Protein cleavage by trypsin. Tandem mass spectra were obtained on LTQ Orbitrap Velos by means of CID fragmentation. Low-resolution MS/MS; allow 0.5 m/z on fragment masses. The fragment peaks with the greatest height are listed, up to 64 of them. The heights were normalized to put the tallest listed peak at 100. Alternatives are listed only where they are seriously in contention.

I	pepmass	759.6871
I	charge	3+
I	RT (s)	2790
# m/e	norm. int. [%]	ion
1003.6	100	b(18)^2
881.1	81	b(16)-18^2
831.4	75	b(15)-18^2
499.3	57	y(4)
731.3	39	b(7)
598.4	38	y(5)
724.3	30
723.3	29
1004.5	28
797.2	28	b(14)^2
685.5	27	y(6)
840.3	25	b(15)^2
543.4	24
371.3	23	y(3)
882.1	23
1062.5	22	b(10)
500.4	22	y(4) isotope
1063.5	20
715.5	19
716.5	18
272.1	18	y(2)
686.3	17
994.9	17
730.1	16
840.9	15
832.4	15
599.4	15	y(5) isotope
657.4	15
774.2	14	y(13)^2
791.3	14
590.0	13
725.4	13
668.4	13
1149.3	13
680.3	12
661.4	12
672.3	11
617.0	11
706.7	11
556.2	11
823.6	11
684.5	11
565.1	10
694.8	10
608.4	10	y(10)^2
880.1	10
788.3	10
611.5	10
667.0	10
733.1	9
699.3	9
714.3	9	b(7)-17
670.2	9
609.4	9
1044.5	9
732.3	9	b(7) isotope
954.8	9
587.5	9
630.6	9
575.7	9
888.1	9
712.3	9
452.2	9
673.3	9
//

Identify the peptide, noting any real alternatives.
1. [Gln->pyro-Glu]-QPAPKPEPSFS[Phospho]EYASVQVPR | probable
2. [Gln->pyro-Glu]-QPAPKPEPSFSEY[Phospho]ASVQVPR | unlikely

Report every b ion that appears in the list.
b7, b10, b14, b15 and b18.

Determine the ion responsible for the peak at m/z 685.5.
The peak at m/z 685.5 is assigned to y(6), which represents the last 6 residues (SVQVPR), charge 1+.